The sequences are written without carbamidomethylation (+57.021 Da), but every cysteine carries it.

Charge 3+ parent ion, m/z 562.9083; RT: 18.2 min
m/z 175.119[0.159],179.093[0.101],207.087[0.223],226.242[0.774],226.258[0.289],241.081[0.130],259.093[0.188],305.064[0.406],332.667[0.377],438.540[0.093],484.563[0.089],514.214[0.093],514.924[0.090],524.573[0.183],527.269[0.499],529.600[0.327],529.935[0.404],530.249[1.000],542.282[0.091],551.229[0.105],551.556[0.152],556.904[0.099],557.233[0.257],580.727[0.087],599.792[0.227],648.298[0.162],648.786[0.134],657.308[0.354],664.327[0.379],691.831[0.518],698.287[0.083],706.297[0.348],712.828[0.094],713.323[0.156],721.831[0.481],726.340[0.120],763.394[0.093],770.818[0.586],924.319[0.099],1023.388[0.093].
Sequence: HS[+79.9663]PSYGSQVHGGTHR 0.99
Precursor mass error: -1.7 ppm | Bond coverage: 6 of 14 | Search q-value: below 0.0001 | Order taken from the database: H1-S2, P3-S4, Y5-Q8, G11-H14
Peak annotations: 530.249 [precursor-H3PO4+++]; 691.831 [y13++]; 527.269 [y5]; 305.064 [b2]; 664.327 [y6]; 332.667 [y6++]; 557.233 [precursor-NH3+++]; 599.792 [y11++]; 207.087 [b2-H3PO4]; 175.119 [y1]; 726.340 [y14-H3PO4++]; 556.904 [precursor-H2O+++]; 924.319 [b8]; 763.394 [y7]; 1023.388 [b9]; 580.727 [b10++]; 698.287 [b7-H3PO4]

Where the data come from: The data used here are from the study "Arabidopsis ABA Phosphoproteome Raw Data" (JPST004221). Taxon: Arabidopsis thaliana. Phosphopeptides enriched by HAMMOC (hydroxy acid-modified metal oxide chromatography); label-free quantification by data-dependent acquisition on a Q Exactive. Experimental condition: strain: Col-0; genotype: wild type; material: root; treatment: abscisic acid (ABA); dose: 50 µM; time: 0 min; extract: phosphopeptide enrichment (HAMMOC). The digest was prepared with trypsin. Acquired on Q Exactive with HCD.